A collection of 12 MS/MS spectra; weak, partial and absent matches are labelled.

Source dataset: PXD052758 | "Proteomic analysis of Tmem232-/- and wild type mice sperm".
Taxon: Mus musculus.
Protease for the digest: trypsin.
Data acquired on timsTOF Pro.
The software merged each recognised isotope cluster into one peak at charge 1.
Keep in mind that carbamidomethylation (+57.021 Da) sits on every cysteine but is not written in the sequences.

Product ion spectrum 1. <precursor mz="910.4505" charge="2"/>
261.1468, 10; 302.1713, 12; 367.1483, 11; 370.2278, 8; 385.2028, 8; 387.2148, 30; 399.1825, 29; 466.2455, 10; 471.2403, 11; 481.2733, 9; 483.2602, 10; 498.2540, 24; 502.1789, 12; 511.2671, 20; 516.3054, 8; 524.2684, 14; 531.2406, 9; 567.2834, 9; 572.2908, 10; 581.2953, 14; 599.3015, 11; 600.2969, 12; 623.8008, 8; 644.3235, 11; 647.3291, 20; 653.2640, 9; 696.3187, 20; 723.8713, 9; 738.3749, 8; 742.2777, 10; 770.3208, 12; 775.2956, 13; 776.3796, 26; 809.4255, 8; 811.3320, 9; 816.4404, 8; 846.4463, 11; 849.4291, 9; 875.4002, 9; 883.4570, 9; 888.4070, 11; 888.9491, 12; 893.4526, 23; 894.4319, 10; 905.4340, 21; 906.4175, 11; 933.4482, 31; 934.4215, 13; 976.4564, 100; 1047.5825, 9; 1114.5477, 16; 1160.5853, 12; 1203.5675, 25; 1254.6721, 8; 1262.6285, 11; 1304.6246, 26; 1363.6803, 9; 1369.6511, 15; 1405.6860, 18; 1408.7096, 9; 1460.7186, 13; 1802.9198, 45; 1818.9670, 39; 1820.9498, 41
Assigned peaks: 647.3291 y5, 776.3796 y6, 905.4340 y7, 976.4564 y8, 1203.5675 y10, 1304.6246 y11, 1405.6860 y12, 888.4070 y7-17, 498.2540 b5-18, 599.3015 b6-18
What it could be: {"VSDLTTNLAEEEEK(+43.01)AK": "30%", "VSDLTTNLAEEEEKAK(+43.01)": "5%"}
The site of the modification is ambiguous.

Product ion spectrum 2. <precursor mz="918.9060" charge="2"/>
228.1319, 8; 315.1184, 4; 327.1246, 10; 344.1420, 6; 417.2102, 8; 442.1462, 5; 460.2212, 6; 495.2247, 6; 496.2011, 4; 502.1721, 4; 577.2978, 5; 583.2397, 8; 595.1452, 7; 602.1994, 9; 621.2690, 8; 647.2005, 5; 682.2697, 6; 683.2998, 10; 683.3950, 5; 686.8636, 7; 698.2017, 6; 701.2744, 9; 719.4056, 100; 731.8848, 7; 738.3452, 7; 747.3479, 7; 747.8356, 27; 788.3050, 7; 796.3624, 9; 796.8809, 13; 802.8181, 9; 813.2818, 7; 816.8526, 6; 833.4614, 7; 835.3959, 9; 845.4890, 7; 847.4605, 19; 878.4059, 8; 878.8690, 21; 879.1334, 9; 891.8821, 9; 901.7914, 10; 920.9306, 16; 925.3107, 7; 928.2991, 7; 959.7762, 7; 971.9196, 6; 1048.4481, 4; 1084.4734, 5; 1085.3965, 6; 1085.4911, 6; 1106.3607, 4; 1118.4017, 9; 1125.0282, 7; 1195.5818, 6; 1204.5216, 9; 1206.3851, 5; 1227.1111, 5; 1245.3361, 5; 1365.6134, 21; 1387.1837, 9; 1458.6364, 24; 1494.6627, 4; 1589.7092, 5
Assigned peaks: 719.4056 y6, 847.4605 y7, 1365.6134 y12, 683.2998 y12^2, 747.3479 y13^2, 796.8809 y14^2, 344.1420 b3, 701.2744 b7, 1118.4017 b10, 738.3452 y13-18^2, 460.2212 int. QPSF
What it could be: {"DEVQGN(+0.98)GCEQPSFQIK": "55%"}

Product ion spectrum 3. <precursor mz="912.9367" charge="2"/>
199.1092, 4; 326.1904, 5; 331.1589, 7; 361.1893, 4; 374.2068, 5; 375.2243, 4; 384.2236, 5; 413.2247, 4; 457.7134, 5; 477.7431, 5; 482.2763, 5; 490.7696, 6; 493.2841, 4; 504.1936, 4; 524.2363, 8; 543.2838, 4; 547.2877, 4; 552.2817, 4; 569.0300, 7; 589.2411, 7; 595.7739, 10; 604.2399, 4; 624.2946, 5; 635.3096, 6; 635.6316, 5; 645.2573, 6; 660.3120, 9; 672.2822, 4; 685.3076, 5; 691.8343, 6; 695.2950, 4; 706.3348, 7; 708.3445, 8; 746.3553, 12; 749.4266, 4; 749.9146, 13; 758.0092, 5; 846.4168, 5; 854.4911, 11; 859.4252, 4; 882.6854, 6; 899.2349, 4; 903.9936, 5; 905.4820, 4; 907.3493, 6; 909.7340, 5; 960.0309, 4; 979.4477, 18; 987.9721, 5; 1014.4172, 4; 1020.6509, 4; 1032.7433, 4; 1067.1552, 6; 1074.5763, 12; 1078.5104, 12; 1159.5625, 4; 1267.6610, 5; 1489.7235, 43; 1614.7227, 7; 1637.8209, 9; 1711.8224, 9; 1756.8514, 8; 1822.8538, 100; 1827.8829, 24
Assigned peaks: none made
What it could be: unassigned

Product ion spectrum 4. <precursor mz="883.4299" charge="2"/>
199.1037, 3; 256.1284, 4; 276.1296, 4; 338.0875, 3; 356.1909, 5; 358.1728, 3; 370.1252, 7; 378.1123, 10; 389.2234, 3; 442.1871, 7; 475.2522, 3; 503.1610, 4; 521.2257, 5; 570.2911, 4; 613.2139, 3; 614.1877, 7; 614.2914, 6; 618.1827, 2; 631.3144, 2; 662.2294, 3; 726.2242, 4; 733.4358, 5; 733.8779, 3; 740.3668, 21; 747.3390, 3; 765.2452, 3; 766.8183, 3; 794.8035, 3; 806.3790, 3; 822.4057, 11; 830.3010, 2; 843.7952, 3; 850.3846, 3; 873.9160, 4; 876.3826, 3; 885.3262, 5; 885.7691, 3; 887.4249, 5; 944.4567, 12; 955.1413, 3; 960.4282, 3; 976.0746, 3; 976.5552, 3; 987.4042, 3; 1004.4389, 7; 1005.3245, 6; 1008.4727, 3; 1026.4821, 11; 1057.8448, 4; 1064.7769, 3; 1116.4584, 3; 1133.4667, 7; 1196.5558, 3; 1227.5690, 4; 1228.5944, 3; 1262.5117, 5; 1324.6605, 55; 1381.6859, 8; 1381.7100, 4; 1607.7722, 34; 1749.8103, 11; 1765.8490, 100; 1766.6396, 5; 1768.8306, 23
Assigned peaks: 570.2911 y5, 740.3668 y7, 887.4249 y8, 944.4567 y9, 1324.6605 y13, 1381.6859 y14, 1607.7722 y16, 256.1284 b3, 442.1871 b5, 822.4057 b9, 1026.4821 b11, 1196.5558 b13, 521.2257 b6-18, 1008.4727 b11-18, 1765.8490 prec
What it could be: {"TGPEGPP(+15.99)GLGFP(+15.99)GPP(+15.99)GQR": "35%"}

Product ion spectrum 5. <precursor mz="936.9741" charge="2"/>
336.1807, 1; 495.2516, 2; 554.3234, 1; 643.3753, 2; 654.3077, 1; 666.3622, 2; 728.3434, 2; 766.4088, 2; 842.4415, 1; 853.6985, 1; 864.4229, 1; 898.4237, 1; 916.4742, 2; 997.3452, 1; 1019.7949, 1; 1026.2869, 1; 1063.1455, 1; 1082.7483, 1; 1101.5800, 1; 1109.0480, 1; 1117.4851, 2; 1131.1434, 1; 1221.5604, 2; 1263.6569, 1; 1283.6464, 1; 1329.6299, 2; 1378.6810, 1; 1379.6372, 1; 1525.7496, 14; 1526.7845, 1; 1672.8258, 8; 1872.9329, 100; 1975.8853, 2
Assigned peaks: 495.2516 y4, 1117.4851 y9, 1329.6299 y11, 1525.7496 y13, 1672.8258 y14, 643.3753 b6, 1263.6569 b11, 1378.6810 b12, 1872.9329 prec
What it could be: {"SLFPVVLEQLDDYNAK with a sodium ion in place of a proton (+21.982 Da) (unlocalised)": "40%"}

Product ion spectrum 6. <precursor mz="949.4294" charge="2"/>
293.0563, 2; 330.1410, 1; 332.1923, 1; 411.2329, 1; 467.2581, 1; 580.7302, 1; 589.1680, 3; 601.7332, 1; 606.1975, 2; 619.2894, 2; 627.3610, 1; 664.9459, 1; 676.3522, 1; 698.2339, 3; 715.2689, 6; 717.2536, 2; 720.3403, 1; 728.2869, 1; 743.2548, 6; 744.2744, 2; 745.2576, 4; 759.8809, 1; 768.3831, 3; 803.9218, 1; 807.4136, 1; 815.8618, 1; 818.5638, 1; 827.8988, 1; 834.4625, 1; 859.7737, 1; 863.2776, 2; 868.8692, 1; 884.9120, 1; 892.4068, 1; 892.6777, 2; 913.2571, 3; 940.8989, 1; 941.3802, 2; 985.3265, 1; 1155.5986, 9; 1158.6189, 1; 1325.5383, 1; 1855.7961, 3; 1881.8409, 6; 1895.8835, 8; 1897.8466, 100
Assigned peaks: 332.1923 y3, 1155.5986 y11, 768.3831 y14^2, 606.1975 b5, 743.2548 b6, 589.1680 b5-17, 715.2689 a6, 940.8989 prec-17^2, 1897.8466 prec
What it could be: {"CMAQN(+0.98)HPGVNVDELGQK": "50%", "CMAQ(+0.98)NHPGVNVDELGQK": "10%"}
The site of the modification is ambiguous.

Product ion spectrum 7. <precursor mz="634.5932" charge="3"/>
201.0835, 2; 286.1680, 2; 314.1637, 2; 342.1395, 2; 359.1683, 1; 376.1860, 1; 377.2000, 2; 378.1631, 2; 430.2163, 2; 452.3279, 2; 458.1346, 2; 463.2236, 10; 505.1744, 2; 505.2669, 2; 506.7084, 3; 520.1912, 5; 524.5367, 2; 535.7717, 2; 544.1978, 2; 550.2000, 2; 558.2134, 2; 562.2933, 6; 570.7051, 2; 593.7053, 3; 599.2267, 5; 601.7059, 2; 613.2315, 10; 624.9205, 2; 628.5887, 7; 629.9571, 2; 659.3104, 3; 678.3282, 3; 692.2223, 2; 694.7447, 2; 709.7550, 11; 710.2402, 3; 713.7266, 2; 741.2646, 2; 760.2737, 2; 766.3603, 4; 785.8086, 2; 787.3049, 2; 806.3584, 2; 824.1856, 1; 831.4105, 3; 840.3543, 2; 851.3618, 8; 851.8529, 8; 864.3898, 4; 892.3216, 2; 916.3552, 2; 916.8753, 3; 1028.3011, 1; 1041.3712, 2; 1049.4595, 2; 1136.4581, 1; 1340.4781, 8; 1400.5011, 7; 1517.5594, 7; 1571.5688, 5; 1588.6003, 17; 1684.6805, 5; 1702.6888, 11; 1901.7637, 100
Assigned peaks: 463.2236 y4, 562.2933 y5, 806.3584 y7, 544.1978 y10^2, 601.7059 y11^2, 709.7550 y13^2, 1517.5594 y14, 1588.6003 y15, 201.0835 b2, 1340.4781 b13, 359.1683 y3-17, 659.3104 y6-18, 1400.5011 y13-18, 1571.5688 y15-17, 785.8086 y15-18^2, 1684.6805 y16-17, 628.5887 prec-18^3, 1901.7637 prec
What it could be: {"AELAVSEDGEGEDVSNSR plus a calcium ion in place of two protons (+37.947 Da), site not determined": "90%"}
From protein: Serine (or cysteine) peptidase inhibitor, clade A (alpha-1 antiproteinase, antitrypsin), member 16 (Serpina16, D3Z660)

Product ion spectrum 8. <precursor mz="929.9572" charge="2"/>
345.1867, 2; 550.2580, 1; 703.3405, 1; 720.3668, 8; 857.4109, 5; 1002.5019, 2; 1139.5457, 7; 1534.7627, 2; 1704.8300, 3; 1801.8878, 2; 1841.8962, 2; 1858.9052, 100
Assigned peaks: 345.1867 y3, 703.3405 y7, 857.4109 y9, 1139.5457 y12, 1534.7627 y16, 1704.8300 y18, 1801.8878 y19, 550.2580 b6, 720.3668 b8, 1002.5019 b11, 1858.9052 prec
What it could be: {"GPP(+15.99)GPQGLPGQPGTAGEP(+15.99)GR": "35%"}

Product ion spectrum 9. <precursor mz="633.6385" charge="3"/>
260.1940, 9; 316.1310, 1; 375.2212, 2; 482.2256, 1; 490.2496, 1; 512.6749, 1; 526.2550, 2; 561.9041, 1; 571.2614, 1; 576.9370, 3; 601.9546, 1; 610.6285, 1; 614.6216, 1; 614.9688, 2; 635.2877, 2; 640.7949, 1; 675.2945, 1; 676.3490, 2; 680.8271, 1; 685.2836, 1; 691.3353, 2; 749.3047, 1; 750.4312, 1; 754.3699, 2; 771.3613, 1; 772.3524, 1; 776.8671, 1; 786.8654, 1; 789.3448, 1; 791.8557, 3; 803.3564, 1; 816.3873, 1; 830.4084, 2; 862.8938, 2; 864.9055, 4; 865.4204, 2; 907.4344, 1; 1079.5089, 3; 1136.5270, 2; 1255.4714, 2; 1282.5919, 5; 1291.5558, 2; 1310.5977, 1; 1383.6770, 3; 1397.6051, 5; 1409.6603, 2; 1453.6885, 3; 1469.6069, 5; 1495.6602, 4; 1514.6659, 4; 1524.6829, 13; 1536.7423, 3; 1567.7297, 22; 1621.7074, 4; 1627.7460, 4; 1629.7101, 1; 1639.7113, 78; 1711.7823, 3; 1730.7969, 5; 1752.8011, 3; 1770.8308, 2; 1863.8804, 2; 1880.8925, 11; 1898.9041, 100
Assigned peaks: 260.1940 y2, 375.2212 y3, 490.2496 y4, 676.3490 y6, 1514.6659 y13, 1627.7460 y14, 864.9055 y15^2, 576.9370 y15^3, 1079.5089 b9, 1136.5270 b10, 1310.5977 b12, 1409.6603 b13, 1524.6829 b14, 1639.7113 b15, 1752.8011 b16, 1711.7823 y15-17, 1621.7074 b15-18, 1282.5919 a12, 1898.9041 prec
What it could be: {"GLTLVELWEGSSVDDIK plus a calcium ion in place of two protons (+37.947 Da), site not determined": "90%"}

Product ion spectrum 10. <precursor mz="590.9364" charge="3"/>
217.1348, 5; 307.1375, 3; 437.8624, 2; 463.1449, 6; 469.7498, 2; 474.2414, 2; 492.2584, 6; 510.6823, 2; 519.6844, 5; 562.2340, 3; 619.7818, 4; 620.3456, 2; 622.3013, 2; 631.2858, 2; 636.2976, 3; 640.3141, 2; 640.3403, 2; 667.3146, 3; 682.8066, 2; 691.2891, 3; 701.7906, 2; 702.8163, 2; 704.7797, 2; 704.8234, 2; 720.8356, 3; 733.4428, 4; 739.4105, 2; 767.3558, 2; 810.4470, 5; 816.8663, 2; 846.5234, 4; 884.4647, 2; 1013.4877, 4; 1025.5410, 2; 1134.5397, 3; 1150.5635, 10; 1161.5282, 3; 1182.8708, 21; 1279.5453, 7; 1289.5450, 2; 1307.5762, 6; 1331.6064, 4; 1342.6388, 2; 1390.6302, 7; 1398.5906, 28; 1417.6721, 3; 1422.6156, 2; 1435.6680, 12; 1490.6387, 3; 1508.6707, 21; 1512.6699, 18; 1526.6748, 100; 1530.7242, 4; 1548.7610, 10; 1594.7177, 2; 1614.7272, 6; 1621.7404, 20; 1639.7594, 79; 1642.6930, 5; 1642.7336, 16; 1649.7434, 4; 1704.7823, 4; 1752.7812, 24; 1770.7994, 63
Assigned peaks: 307.1375 y2, 492.2584 y4, 620.3456 y5, 733.4428 y6, 846.5234 y7, 640.3141 y10^2, 1526.6748 y12, 1639.7594 y13, 463.1449 b7^2, 519.6844 b8^2, 1279.5453 b10, 1422.6156 y11-17, 1508.6707 y12-18, 1621.7404 y13-18, 510.6823 b8-18^2, 1390.6302 b11-17, 217.1348 a2, 1770.7994 prec
What it could be: {"MLSCEHELLKKGCK plus a calcium ion in place of two protons (+37.947 Da), site not determined": "90%"}
From protein: Cysteine-rich secretory protein 1 (Crisp1, Q03401)

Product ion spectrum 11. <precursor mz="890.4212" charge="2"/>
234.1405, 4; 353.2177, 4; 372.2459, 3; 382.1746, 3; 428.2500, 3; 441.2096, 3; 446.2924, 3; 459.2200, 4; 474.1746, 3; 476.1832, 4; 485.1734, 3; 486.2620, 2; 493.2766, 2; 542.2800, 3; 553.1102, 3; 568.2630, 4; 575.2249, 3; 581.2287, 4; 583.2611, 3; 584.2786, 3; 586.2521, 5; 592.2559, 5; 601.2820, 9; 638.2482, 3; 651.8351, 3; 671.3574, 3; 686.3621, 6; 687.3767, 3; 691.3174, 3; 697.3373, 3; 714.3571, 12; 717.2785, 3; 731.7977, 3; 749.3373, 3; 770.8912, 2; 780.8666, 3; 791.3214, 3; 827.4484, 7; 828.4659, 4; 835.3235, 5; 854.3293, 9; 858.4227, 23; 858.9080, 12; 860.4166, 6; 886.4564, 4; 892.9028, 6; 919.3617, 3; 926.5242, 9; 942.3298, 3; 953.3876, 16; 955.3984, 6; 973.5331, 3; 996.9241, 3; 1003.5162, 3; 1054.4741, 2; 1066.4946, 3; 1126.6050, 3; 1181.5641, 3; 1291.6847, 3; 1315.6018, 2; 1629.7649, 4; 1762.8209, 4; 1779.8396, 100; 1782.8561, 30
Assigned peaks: 234.1405 y2, 592.2559 y5, 854.3293 y7, 953.3876 y8, 486.2620 b4, 601.2820 b5, 714.3571 b6, 827.4484 b7, 926.5242 b8, 459.2200 y4-18, 575.2249 y5-17, 353.2177 b3-18, 583.2611 b5-18, 697.3373 b6-17, 858.4227 prec-64^2, 1779.8396 prec
What it could be: {"KLEDDILVM(+15.99)DDQ(+0.98)NSK": "55%", "KLEDDILVM(+15.99)DDQN(+0.98)SK": "40%"}
The site of the modification is ambiguous.
From protein: Myosin-11 (Myh11, O08638)

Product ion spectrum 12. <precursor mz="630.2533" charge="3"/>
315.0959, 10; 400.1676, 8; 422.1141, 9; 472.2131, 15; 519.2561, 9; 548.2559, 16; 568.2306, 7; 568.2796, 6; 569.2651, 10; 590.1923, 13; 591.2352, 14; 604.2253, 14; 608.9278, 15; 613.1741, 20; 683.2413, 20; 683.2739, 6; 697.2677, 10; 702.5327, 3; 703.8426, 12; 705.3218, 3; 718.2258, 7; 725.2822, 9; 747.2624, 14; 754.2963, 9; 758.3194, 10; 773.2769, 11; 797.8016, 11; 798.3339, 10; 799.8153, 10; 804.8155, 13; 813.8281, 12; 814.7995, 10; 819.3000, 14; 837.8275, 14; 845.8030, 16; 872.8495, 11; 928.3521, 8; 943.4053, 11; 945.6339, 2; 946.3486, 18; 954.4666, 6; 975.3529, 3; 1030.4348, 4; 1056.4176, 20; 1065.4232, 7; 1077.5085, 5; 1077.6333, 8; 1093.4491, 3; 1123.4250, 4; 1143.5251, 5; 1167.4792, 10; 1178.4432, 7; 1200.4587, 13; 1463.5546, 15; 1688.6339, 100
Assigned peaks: 568.2306 y4, 683.2413 y5, 943.4053 y7, 472.2131 y7^2, 1688.6339 y13, 747.2624 b6, 946.3486 b8, 754.2963 b7-64, 928.3521 b8-18, 422.1141 int. TCC
What it could be: {"TVM(+15.99)DDFAQFLDTCCK and a sodium ion in place of a proton (+21.982 Da), position not fixed by the fragments": "35%"}